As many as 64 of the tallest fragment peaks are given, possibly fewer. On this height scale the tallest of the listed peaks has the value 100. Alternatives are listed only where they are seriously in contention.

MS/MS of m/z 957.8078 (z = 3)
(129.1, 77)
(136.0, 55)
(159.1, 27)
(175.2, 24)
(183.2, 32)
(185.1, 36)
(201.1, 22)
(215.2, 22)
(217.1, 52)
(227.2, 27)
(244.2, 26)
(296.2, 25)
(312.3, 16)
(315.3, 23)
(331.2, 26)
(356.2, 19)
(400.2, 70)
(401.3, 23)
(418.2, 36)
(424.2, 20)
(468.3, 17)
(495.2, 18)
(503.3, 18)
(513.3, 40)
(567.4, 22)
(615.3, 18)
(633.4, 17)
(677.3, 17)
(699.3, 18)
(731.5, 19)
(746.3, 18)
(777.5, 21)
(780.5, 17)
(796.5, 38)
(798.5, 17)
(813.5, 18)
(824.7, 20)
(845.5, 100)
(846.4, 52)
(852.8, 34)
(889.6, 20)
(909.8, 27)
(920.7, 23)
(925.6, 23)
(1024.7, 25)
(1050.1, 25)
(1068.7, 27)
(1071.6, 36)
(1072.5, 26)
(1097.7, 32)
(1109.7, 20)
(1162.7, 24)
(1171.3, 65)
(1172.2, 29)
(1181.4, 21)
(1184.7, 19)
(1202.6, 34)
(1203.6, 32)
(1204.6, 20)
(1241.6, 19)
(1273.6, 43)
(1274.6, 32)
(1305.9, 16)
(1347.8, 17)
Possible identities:
  SENSIFFEVDGPYLAMILPASKEEGK [very strong]
Precursor mass error: -1.1 ppm
Explained intensity: 49%
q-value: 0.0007
From protein: DNA polymerase epsilon catalytic subunit A (POLE, Q07864)
Protein positions: 925-950
Protein's organism: Homo sapiens
Neutral mass: 2870.402 Da
Residues the ladder does not order: S1-E2, F7-D10, G11-L14, P19-A20, S21-K26
Peak labels:
(129.1, 77) <y1-H2O>
(136.0, 55) <imm. Y>
(159.1, 27) <unknown>
(175.2, 24) <unknown>
(183.2, 32) <unknown>
(185.1, 36) <unknown>
(201.1, 22) <unknown>
(215.2, 22) <unknown>
(217.1, 52) <b2>
(227.2, 27) <unknown>
(244.2, 26) <unknown>
(296.2, 25) <unknown>
(312.3, 16) <unknown>
(315.3, 23) <unknown>
(331.2, 26) <b3>
(356.2, 19) <unknown>
(400.2, 70) <b4-H2O>
(401.3, 23) <b4-H2O isotope>
(418.2, 36) <b4>
(424.2, 20) <unknown>
(468.3, 17) <unknown>
(495.2, 18) <unknown>
(503.3, 18) <unknown>
(513.3, 40) <b5-H2O>
(567.4, 22) <unknown>
(615.3, 18) <unknown>
(633.4, 17) <unknown>
(677.3, 17) <y6>
(699.3, 18) <unknown>
(731.5, 19) <unknown>
(746.3, 18) <unknown>
(777.5, 21) <unknown>
(780.5, 17) <unknown>
(796.5, 38) <unknown>
(798.5, 17) <unknown>
(813.5, 18) <unknown>
(824.7, 20) <unknown>
(845.5, 100) <y8>
(846.4, 52) <y8 isotope>
(852.8, 34) <y16 2+>
(889.6, 20) <unknown>
(909.8, 27) <unknown>
(920.7, 23) <unknown>
(925.6, 23) <unknown>
(1024.7, 25) <unknown>
(1050.1, 25) <unknown>
(1068.7, 27) <unknown>
(1071.6, 36) <y10>
(1072.5, 26) <y10 isotope>
(1097.7, 32) <y20 2+>
(1109.7, 20) <unknown>
(1162.7, 24) <unknown>
(1171.3, 65) <y21 2+>
(1172.2, 29) <unknown>
(1181.4, 21) <unknown>
(1184.7, 19) <y11-H2O>
(1202.6, 34) <y11>
(1203.6, 32) <y11 isotope>
(1204.6, 20) <unknown>
(1241.6, 19) <unknown>
(1273.6, 43) <y12>
(1274.6, 32) <y12 isotope>
(1305.9, 16) <unknown>
(1347.8, 17) <unknown>

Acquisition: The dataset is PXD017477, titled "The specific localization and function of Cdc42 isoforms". The sample comes from Homo sapiens. Sample details: strain: HEK; material: cell lysate; extract: GFP-Trap immunoprecipitation, on-bead trypsin/LysC digest; time: 2 days after transfection. enzyme=trypsin. How were the spectra acquired? On Orbitrap Fusion, using HCD. MS2 resolution: low (0.5 m/z tolerance).